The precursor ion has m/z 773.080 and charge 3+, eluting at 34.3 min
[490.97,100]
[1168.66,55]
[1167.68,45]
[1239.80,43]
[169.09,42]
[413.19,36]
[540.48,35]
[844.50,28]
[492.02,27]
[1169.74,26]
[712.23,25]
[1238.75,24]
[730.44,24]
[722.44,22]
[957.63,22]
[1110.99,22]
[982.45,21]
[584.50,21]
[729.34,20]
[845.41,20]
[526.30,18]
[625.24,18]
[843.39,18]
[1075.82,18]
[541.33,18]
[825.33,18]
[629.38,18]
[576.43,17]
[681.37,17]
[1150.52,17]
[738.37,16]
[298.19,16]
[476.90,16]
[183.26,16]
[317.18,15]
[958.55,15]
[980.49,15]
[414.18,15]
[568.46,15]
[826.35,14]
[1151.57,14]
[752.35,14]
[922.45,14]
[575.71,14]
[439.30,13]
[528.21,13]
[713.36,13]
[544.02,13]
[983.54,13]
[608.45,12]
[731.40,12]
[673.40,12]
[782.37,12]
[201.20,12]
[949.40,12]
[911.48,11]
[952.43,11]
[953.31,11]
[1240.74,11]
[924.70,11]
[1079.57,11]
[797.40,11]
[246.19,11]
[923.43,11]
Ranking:
#1 PAEDLCTLHVAPILDNQAVAVK, firm
Mods: none
Molecular formula: C102H169N27O32S
Backbone bonds with an ion: 14 of 21
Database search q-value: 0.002
Order not fixed by the main ion series: P1-A2, P12-I13, D15-V19, V21-K22
Annotation: {"b2": 169.09, "y2": 246.19, "b3": 298.19, "y3": 317.18, "b4": 413.19, "b9^2": 490.97, "b5": 526.30, "b10^2": 540.48, "y11^2": 584.50, "b6": 629.38, "b7": 730.44, "b7 isotope": 731.40, "b8": 843.39, "y8": 844.50, "y8 isotope": 845.41, "y9": 957.63, "y9 isotope": 958.55, "b9": 980.49, "b10": 1079.57, "b11": 1150.52, "b11 isotope": 1151.57, "y11": 1167.68, "y12": 1238.75}

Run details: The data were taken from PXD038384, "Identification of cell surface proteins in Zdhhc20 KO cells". Source organism: Mus musculus. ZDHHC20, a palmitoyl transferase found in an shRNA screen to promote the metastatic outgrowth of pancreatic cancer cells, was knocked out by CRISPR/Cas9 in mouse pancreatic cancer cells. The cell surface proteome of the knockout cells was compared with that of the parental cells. Digestion enzyme: trypsin. For these measurements the instrument was Orbitrap Fusion Lumos and fragmentation was done by HCD. Expect fragment mass errors of up to 0.5 m/z.